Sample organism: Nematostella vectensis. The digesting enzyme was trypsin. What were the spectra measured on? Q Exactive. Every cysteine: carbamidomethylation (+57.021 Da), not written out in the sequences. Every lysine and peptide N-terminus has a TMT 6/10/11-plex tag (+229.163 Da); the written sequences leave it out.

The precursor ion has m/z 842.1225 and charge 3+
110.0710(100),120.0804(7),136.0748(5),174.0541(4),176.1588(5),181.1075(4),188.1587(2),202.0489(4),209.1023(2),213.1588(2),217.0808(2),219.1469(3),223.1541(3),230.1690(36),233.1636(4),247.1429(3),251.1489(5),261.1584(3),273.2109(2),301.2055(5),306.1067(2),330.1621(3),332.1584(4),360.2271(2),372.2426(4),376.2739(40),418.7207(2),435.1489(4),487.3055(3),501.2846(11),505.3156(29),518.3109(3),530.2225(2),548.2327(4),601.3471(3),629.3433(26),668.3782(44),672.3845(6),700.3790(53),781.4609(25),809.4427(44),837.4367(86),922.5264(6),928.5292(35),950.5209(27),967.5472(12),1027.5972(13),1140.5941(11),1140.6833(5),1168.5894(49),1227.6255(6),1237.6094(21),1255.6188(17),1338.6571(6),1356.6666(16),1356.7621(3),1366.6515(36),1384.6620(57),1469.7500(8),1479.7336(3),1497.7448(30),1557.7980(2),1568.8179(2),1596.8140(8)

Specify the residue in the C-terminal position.
Lysine (K)

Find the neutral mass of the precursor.
The neutral mass is 2523.346 Da, from (m/z − 1.00728) × 3.

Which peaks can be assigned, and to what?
[(376.27, "y1 +K"), (505.32, "y2 +E"), (668.38, "y3 +Y"), (781.46, "y4 +L"), (928.53, "y5 +F"), (1027.60, "y6 +V"), (1140.68, "y7 +L"), (1356.76, "y9 +SE"), (301.21, "b1 +A"), (372.24, "b2 +A"), (501.28, "b3 +E"), (629.34, "b4 +Q"), (700.38, "b5 +A"), (837.44, "b6 +H"), (950.52, "b7 +L"), (1168.59, "b8 +W[Dioxidation]"), (1255.62, "b9 +S"), (1384.66, "b10 +E"), (1497.74, "b11 +L"), (1596.81, "b12 +V"), (487.31, "y2-H2O"), (1557.80, "y10-NH3"), (1237.61, "b9-H2O"), (1366.65, "b10-H2O"), (1479.73, "b11-H2O"), (273.21, "a1"), (601.35, "a4"), (672.38, "a5"), (809.44, "a6"), (922.53, "a7"), (1140.59, "a8"), (1227.63, "a9"), (1356.67, "a10"), (1469.75, "a11"), (1568.82, "a12"), (181.11, "AH-CO internal"), (209.10, "AH internal"), (213.16, "LV internal"), (217.08, "SE internal"), (219.15, "VF-CO internal"), (223.15, "HL-CO internal"), (233.16, "FL-CO internal"), (247.14, "VF internal"), (251.15, "HL internal"), (261.16, "FL internal"), (306.11, "W[Dioxidation]S internal"), (330.16, "SEL internal"), (332.16, "LW[Dioxidation] internal"), (360.23, "LVF internal"), (435.15, "W[Dioxidation]SE internal"), (548.23, "LW[Dioxidation]SE internal"), (110.07, "imm(H)"), (120.08, "imm(F)"), (136.07, "imm(Y)"), (230.17, "intact tag")]

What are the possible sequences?
AAEQAHLW[Dioxidation]SELVFLYEK
P(correct): 90%
Alternatives: nothing close

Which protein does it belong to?
Clathrin heavy chain (NEMVEDRAFT_v1g163153, A7RVC0), residues 1352 to 1368.